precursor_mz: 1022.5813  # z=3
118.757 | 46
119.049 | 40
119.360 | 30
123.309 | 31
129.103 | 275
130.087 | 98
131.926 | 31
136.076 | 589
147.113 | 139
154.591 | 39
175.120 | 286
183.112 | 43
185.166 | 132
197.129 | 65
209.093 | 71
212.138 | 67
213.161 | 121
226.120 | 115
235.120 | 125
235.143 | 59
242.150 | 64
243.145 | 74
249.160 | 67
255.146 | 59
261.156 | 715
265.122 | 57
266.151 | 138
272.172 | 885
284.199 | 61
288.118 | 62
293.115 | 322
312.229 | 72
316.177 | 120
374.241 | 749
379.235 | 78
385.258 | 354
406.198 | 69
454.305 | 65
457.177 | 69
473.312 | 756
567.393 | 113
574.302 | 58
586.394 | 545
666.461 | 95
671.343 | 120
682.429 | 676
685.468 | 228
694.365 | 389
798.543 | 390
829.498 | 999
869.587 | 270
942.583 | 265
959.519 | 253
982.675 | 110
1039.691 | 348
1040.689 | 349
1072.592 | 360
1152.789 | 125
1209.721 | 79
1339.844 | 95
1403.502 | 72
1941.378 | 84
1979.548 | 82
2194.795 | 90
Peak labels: 129.103 y1-H2O | 130.087 y1-NH3 | 136.076 imm. Y | 147.113 y1 | 185.166 int LV-CO | 197.129 int PV | 213.161 int LV | 235.120 b2 | 242.150 int GLA | 243.145 y2-H2O | 261.156 y2 | 265.122 int YE-CO | 266.151 int PPA | 284.199 int LGL | 288.118 int TGE | 293.115 int YE | 312.229 int VLV | 316.177 b3-H2O | 374.241 y3 | 379.235 int PPAL | 406.198 int LYE | 473.312 y4 | 586.394 y5 | 671.343 int PPALYE | 685.468 y6 | 694.365 b6 | 798.543 y7 | 869.587 y8 | 959.519 b9 | 982.675 y9 | 1039.691 y10 | 1040.689 y10 isotope | 1072.592 b10 | 1152.789 y11
Peptide candidates: {"HPVVNFPPALYEYVTGELGLALVLVLNK": "99%"}
Modifications: none
Theoretical neutral mass: 3064.7001 Da
Precursor error: +7.2 ppm
Matched intensity: 62%
Bond coverage: 15 of 27
Observed mass: 3064.722 Da
Residues the ladder does not order: H1-P2, V3-F6, P7-A9, Y11-E17

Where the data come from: Organism of origin: Homo sapiens. Proteins were proteolysed with trypsin. Note that fragmentation was by HCD.